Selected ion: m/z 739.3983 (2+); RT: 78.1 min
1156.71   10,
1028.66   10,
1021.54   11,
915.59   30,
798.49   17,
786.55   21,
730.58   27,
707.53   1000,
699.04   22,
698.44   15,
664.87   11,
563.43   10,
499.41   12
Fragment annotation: 563.43 -> y4, 786.55 -> b5, 915.59 -> b6, 1028.66 -> b7, 1156.71 -> b8, 730.58 -> parent-H2O(2+)
Rank 1: (+229.16)-NLSLEELQM(+15.99)R [fairly confident]
Modified residues: a TMT 6/10/11-plex tag on the N-terminus and oxidation on M9
Precursor mass error: +0.8 ppm
Share of listed intensity explained: 9%
Backbone bonds with an ion: 4 of 9
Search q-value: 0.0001
Protein: Serine/threonine-protein kinase 3 (STK3, Q13188)
Residues: 442-451
Taxon: Homo sapiens
Observed mass: 1476.782 Da

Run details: The sample was taken from Homo sapiens. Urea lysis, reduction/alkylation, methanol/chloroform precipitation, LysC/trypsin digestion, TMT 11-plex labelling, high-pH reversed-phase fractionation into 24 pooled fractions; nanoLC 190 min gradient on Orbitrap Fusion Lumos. Enzyme used for proteolysis: trypsin. MS instrument: Orbitrap Fusion Lumos | fragmentation: CID. Fragment masses are of low resolution, good to about 0.5 m/z.